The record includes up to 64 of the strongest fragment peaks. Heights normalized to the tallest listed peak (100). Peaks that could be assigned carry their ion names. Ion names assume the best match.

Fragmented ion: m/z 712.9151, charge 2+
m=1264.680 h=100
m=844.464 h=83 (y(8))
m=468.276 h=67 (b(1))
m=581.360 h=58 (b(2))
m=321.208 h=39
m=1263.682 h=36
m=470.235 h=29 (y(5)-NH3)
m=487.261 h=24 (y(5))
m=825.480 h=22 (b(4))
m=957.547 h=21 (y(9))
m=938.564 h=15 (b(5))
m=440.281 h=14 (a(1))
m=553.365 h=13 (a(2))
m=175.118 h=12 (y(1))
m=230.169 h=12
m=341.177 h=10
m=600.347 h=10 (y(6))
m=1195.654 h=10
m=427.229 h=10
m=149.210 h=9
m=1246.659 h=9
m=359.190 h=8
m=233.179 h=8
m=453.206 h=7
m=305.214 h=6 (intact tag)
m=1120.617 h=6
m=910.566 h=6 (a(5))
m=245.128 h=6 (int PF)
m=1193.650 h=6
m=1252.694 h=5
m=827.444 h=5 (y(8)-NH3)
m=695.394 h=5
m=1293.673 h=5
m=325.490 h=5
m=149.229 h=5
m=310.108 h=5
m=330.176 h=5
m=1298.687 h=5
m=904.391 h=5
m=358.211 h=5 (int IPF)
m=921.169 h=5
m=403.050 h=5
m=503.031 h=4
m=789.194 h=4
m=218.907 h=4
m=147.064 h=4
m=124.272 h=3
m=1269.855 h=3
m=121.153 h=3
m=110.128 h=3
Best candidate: [+304.2071]-YIPFLPGTGR, probability 98%
Modified residues: a TMTpro tag on the N-terminus
Source protein: Cingulin-like protein 1 (Cgnl1, Q6AW69)
Residues: 335-344
Neutral mass: 1423.816 Da
Order not shown by the fragments: P3-F4, P6-G9

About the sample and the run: The sample was prepared from Mus musculus. Experimental condition: strain: C57BL/6J; genotype: wild type; mixed in run: ages 6, 15, 24 and 30 months. The proteins underwent trypsin digestion. Acquisition was done on Orbitrap Fusion Lumos.